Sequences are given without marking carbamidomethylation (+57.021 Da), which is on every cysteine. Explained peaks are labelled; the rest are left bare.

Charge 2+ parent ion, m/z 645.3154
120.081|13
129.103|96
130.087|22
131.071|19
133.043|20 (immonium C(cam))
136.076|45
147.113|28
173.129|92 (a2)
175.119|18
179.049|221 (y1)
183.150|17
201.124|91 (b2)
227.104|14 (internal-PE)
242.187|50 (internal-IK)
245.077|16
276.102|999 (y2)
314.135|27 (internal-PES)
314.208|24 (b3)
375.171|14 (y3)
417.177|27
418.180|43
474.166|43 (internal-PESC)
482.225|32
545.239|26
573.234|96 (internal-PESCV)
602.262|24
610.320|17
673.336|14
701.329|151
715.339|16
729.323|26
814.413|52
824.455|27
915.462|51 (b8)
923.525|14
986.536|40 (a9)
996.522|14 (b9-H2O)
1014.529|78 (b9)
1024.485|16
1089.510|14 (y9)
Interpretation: TVIKPESCVPC (confidence 99%)
Modified residues: only the fixed ones; Molecular formula: C54H92N14O18S2; Theoretical neutral mass: 1288.6155 Da; Precursor mass error: +0.5 ppm; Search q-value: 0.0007; From protein: Rac GTPase-activating protein 1 (RACGAP1, Q9H0H5); Species: Homo sapiens; Observed mass: 1288.616 Da; Cleavage: one end was not made by the enzyme; Stretches of unproven order: T1-V2, K4-C8

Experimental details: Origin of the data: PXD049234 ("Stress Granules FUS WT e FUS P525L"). organism=Homo sapiens. Sample details: material: stress granule immunoprecipitate; genotype: FUS P525L; treatment: anti-GFP pull-down (GFP-G3BP1); stress: sodium arsenite 0.5 mM. The protein sample was treated with trypsin for digestion. Instrument and fragmentation method: Orbitrap Exploris 480, HCD.